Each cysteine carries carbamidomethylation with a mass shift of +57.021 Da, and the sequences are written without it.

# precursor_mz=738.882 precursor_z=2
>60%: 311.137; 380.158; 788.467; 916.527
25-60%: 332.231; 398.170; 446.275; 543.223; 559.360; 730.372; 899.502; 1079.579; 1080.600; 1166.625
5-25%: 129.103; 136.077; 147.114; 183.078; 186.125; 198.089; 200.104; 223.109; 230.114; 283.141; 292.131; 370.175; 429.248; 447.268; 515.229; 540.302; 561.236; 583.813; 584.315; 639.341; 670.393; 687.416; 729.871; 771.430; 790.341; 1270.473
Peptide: [-17.0265]-QAQSYQTQLNGKK - confident, 99%
Molecular formula: C63H101N19O22 | Calculated mass: 1475.7369 Da | Cleavages seen: 10 of 12 | Species: Homo sapiens
What each peak is:
  129.103 y1-H2O
  136.077 Imm-Y
  147.114 y1
  183.078 b2
  186.125 internal GK
  200.104 internal AQ
  230.114 internal QT
  283.141 a3
  292.131 internal YQ
  311.137 b3
  332.231 y3
  370.175 a4
  380.158 b4-H2O
  398.170 b4
  429.248 y4-NH3
  446.275 y4
  540.302 y9(2+)
  543.223 b5-H2O
  559.360 y5
  561.236 b5
  583.813 y10(2+)
  670.393 y6-NH3
  687.416 y6
  729.871 p-H2O(2+)
  730.372 p-NH3(2+)
  788.467 y7
  790.341 b7
  899.502 y8-NH3
  916.527 y8
  1166.625 y10

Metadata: The biological material was derived from Homo sapiens. Protein cleavage by trypsin. The data were collected using HCD fragmentation.